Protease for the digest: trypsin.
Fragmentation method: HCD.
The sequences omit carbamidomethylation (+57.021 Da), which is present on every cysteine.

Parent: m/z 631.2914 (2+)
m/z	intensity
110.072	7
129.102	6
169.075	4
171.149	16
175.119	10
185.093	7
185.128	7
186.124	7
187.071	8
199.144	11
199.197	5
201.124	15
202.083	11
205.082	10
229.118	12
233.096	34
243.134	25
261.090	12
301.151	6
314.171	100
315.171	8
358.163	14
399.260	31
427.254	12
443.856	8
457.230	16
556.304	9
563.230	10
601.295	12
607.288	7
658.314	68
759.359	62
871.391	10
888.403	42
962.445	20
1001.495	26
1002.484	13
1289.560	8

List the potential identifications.
- EMLETGPEAER (0.99)

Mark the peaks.
y1	175.119
a2	233.096
internal LE	243.134
b2	261.090
y5 2+	301.151
y5	601.295
y6	658.314
y7	759.359
y8-NH3	871.391
y8	888.403
y9	1001.495